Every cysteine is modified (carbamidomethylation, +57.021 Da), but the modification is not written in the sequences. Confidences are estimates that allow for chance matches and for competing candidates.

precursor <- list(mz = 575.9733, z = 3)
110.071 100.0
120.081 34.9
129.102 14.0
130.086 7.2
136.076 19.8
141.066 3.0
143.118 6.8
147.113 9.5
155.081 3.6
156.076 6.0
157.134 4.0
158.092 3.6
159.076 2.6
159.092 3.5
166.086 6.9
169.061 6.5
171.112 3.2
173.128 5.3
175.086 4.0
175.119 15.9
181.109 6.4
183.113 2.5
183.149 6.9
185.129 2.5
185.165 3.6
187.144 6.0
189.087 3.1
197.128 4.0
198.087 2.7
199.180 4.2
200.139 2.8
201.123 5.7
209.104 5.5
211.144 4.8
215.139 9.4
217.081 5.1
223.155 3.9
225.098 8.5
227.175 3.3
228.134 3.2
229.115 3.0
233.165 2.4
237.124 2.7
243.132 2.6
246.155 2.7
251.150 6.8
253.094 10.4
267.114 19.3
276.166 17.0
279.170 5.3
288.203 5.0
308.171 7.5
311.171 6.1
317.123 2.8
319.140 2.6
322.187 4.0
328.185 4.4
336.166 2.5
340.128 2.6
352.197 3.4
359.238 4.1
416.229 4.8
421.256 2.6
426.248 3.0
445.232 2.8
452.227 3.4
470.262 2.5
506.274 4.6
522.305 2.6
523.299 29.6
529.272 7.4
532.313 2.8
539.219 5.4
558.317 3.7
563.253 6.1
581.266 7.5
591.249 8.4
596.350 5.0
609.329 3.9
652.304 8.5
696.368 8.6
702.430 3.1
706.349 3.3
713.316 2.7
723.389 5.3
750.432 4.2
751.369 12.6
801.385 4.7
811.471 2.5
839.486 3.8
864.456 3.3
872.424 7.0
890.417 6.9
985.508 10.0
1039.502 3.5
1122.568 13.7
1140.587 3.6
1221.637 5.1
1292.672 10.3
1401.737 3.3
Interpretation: EGGIDHPLALHVAHLF [85%]; else other [15%]
Precursor error: -1.0 ppm | Share of listed intensity explained: 35% | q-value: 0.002 | Cleavage: one end was not made by the enzyme | Order not fixed by the main ion series: E1-L10, V12-A13
Marked peaks: H immonium = 110.071 | F immonium = 120.081 | a2 = 159.076 | y1 = 166.086 | b2-18 = 169.061 | GGI internal = 228.134 | y2 = 279.170 | HVA internal = 308.171 | ALH internal = 322.187 | y3 = 416.229 | ALHV internal = 421.256 | HVAH internal = 445.232 | b6-18 = 591.249 | y6 = 723.389 | b8-18 = 801.385 | b9-18 = 872.424 | b10-18 = 985.508 | b11-18 = 1122.568 | b11 = 1140.587 | b12-18 = 1221.637 | b13-18 = 1292.672

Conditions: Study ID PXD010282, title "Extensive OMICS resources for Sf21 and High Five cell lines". The study's record names Spodoptera frugiperda and Trichoplusia ni. Sample details: strain: Sf21; material: cells; extract: tryptic peptides, high pH reversed-phase prefractionated; method: MaxQuant Andromeda peak list, HCD FTMS. Proteins were cut into peptides with trypsin. Where isotope peaks gave a fragment's charge, it was converted to its singly charged m/z.